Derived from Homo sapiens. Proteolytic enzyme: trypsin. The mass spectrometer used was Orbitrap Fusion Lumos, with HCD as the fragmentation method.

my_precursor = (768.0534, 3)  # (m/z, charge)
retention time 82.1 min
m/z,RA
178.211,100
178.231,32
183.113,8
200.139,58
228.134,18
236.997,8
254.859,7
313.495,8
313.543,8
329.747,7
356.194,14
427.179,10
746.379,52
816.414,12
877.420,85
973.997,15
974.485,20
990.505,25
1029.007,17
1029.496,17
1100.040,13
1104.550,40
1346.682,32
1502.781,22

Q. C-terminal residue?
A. R, arginine.

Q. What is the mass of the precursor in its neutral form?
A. Subtract 1.00728 from the m/z and multiply the result by 3: 2301.138 Da.

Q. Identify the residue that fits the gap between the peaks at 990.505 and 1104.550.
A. The residue mass of asparagine (N) is 114.043, which matches the gap of 114.045.

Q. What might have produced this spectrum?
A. NLQSEVEGVK[GG]NIMTQNVER (prob. 0.99)

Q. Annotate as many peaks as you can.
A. 746.379 y6, 877.420 y7, 990.505 y8, 1104.550 y9, 1346.682 y10, 1502.781 y12, 816.414 y13^2, 973.997 y16^2, 228.134 b2, 356.194 b3, 1029.007 y17-18^2, 1029.496 y17-17^2, 200.139 a2

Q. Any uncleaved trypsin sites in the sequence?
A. No missed cleavages.

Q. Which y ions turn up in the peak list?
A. y6, y7, y8, y9, y10, y12, y13 and y16.

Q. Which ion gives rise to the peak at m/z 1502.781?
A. That peak, m/z 1502.781, is y12: the last 12 residues (GVKNIMTQNVER), charge 1+.

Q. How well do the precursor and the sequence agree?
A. With a calculated m/z of 768.0534, the error comes to 0.0 ppm.